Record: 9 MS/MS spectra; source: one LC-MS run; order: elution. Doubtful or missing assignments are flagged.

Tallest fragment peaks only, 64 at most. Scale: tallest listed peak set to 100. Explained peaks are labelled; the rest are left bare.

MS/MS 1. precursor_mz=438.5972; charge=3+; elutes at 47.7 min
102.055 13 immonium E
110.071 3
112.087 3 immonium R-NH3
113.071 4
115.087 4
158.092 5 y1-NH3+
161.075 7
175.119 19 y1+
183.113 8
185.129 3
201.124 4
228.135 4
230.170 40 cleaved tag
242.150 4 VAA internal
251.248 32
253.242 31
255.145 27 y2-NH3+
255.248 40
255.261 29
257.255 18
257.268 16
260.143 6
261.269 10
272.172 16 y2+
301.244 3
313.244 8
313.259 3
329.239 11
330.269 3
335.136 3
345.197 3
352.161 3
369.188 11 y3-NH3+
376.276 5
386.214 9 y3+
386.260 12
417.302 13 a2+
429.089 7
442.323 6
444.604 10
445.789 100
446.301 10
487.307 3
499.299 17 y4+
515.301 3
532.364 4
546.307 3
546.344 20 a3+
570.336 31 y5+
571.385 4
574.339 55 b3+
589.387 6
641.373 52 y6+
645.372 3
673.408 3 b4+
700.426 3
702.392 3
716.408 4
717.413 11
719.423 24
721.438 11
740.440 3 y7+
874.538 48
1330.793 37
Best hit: SK[+229.1629]EVAAINPR (99%)
Share of listed intensity explained: 37% | Source protein: Glutathione S-transferase rho (A0A3Q2E7J5) | Protein's organism: Cyprinodon variegatus | Precursor neutral mass: 1312.770 Da | Residues whose order the peaks leave open: S1-E3

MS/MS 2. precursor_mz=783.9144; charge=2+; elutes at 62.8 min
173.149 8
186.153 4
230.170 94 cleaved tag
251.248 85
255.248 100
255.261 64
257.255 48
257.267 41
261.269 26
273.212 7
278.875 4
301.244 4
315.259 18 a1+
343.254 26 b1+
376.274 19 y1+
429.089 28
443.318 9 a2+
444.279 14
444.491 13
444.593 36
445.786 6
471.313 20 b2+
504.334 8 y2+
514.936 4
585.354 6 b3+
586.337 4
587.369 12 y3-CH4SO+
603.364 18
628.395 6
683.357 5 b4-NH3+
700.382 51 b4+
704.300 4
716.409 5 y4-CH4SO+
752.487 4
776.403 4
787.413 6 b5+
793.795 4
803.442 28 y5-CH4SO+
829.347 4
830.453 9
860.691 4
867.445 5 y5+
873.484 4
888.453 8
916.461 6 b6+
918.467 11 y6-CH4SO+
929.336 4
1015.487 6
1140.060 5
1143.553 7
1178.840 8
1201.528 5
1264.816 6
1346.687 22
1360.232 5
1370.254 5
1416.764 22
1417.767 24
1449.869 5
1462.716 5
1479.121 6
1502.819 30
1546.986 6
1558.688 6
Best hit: [+229.1629]-LQNN[+0.9840]SEM[+15.9949]QK[+229.1629] (85%) / [+229.1629]-LQN[+0.9840]NSEM[+15.9949]QK[+229.1629] (10%)
Too few site-determining ions to place the modification firmly.
Share of listed intensity explained: 31% | Source protein: glutathione transferase (A0A3Q2FE54) | Protein's organism: Cyprinodon variegatus | Precursor neutral mass: 1565.814 Da | Residues whose order the peaks leave open: none

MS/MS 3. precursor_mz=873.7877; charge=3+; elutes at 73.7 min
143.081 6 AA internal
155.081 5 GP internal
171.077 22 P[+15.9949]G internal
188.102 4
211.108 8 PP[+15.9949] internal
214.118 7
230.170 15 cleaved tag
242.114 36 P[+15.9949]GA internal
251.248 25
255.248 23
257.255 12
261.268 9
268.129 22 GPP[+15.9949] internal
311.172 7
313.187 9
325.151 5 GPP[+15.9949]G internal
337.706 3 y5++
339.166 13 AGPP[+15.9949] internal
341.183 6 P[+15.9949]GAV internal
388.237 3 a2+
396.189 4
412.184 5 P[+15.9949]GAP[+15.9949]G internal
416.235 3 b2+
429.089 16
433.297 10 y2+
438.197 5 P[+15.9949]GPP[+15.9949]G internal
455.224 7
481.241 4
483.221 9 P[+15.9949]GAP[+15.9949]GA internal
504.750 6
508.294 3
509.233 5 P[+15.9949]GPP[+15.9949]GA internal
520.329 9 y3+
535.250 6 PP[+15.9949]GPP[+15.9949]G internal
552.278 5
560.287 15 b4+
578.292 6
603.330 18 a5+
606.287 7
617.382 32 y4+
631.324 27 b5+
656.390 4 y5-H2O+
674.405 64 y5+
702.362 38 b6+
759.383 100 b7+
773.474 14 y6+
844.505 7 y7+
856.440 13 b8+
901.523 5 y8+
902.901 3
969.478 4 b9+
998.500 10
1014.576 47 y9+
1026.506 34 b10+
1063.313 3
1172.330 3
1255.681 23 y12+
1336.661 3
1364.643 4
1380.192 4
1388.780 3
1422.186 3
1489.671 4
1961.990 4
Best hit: [+229.1629]-GESGAAGPP[+15.9949]GPP[+15.9949]GAP[+15.9949]GAP[+15.9949]GAVGPSGK[+229.1629] (70%)
Precursor neutral mass: 2618.341 Da

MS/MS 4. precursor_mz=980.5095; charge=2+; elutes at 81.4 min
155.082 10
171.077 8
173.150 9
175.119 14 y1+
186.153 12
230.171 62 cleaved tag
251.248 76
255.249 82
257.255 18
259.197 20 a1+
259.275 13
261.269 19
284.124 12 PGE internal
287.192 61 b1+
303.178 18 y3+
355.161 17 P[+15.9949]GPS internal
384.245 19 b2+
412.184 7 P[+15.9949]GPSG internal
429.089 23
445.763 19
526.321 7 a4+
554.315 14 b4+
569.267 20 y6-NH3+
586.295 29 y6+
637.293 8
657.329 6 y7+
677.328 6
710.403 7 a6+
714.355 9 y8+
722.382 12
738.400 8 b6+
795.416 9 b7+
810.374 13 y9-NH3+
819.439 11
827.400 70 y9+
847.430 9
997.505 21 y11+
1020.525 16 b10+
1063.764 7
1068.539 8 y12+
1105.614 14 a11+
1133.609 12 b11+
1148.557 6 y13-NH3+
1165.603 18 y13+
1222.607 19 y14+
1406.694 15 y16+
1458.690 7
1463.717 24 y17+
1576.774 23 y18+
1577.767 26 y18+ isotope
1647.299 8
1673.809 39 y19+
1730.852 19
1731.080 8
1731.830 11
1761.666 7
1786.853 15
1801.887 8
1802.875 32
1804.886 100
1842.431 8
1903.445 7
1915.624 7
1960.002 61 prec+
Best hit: [+229.1629]-GPP[+15.9949]GPSGPAGLP[+15.9949]GAPGEAGR (90%)
Share of listed intensity explained: 56% | Source protein: Collagen, type I, alpha 1b (A0A3Q2E2Q0) | Protein's organism: Cyprinodon variegatus | Precursor neutral mass: 1959.004 Da | Residues whose order the peaks leave open: P5-S6, P15-E17, A18-G19

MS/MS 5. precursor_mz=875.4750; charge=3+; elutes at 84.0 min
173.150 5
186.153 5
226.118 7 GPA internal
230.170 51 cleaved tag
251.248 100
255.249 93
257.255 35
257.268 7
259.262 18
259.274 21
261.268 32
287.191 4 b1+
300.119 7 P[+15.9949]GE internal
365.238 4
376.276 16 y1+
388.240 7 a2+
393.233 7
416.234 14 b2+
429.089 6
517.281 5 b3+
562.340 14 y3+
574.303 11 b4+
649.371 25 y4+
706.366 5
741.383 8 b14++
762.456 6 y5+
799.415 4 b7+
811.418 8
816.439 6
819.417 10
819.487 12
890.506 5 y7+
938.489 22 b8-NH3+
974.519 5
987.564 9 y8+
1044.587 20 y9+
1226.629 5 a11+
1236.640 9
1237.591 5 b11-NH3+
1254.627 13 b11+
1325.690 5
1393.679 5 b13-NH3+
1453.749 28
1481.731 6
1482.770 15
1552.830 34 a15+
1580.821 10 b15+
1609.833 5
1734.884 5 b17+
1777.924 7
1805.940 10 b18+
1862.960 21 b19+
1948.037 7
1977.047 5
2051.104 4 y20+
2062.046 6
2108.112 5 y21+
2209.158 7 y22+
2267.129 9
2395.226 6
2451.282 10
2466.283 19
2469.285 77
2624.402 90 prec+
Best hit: [+229.1629]-GETGPAGRP[+15.9949]GEVGAVGPAGLSGEK[+229.1629] (70%)
Precursor neutral mass: 2623.403 Da

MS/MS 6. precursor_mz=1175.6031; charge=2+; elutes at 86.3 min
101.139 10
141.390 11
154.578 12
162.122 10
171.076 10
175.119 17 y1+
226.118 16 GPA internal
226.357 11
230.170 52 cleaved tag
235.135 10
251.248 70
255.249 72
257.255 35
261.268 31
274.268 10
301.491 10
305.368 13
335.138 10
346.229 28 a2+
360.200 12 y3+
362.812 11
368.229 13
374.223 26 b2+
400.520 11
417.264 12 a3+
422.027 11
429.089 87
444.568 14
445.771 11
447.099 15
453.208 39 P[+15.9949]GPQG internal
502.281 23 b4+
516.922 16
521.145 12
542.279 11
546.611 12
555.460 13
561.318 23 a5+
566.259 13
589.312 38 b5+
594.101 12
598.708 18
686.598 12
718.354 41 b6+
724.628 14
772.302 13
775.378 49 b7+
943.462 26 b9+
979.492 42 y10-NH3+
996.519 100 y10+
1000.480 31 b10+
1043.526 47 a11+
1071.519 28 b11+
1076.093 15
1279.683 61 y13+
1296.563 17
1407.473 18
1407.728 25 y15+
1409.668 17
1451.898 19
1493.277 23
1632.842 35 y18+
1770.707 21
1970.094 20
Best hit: [+229.1629]-GSAGSEGPAGAP[+15.9949]GIP[+15.9949]GPQGIAGQR (35%)
Precursor neutral mass: 2349.192 Da

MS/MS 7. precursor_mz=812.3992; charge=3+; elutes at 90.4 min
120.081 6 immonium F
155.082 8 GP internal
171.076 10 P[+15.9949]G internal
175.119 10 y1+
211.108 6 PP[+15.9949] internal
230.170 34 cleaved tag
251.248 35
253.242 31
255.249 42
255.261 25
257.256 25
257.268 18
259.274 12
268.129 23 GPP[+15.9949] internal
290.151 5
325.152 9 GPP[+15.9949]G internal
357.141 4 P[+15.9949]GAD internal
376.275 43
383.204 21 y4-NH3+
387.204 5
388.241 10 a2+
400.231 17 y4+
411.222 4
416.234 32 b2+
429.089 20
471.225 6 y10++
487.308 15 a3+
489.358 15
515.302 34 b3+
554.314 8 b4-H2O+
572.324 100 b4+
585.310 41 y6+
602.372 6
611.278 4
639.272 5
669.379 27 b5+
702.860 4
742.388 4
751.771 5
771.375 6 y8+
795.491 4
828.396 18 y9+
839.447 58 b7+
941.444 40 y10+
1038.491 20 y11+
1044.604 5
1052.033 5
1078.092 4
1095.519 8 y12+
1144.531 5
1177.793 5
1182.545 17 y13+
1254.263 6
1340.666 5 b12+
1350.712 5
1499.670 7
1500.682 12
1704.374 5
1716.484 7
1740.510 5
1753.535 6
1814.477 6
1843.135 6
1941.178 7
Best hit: [+229.1629]-GEVGPP[+15.9949]GPP[+15.9949]GFSGPP[+15.9949]GADGQPGAR (70%)
Precursor neutral mass: 2434.176 Da

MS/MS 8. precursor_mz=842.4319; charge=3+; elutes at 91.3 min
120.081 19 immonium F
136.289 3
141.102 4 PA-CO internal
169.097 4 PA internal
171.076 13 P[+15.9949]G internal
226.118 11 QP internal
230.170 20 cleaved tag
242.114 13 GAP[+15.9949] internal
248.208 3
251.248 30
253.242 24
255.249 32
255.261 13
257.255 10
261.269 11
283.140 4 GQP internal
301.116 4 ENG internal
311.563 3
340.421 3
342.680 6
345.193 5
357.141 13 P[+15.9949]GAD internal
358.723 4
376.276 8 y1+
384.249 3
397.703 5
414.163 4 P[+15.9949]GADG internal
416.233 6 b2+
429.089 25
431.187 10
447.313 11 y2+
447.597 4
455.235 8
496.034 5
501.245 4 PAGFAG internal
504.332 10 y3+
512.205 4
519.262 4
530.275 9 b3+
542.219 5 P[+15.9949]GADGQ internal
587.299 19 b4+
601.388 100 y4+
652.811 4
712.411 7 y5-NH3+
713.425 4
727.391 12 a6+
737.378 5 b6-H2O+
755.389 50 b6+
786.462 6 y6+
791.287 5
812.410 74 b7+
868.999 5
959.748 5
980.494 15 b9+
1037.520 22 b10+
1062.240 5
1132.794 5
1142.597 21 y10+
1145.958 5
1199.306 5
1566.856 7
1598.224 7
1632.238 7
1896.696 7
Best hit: [+229.1629]-GENGPAGPAGFAGAP[+15.9949]GADGQPGAK[+229.1629] (70%)
Precursor neutral mass: 2524.274 Da

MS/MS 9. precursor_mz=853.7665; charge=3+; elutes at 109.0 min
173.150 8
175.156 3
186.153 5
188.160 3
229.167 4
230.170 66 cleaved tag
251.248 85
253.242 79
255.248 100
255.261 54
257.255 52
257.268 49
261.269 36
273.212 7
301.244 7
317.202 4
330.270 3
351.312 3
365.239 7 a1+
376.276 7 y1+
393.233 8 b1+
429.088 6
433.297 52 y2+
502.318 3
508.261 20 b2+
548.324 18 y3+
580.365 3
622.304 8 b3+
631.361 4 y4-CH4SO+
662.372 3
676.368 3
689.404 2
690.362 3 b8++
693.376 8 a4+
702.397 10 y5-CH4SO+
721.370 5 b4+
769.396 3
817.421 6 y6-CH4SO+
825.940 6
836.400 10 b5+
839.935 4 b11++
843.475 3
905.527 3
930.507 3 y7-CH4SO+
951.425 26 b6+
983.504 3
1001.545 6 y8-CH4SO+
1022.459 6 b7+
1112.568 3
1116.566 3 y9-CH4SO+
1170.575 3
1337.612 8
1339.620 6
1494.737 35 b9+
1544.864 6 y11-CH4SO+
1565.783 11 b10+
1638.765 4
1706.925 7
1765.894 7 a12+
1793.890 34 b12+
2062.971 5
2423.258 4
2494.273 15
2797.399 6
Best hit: [+229.1629]-YDNVDDAK[+229.1629]DALDAM[+15.9949]N[+0.9840]GK[+229.1629] (90%)
Share of listed intensity explained: 38% | Precursor neutral mass: 2558.278 Da | Residues whose order the peaks leave open: A13-M14

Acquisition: Organism: Cyprinodon variegatus. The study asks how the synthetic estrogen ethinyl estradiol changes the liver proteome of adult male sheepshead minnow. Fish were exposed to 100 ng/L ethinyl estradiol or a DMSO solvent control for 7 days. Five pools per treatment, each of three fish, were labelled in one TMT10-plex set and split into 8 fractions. Experimental condition: run type: fraction series; material: liver; sex: male; TMT mix: 5 ethinyl estradiol 100 ng/L pools and 5 solvent control (DMSO) pools; time: 7 days exposure. Proteolysis: trypsin. Instrument used: LTQ Orbitrap Elite.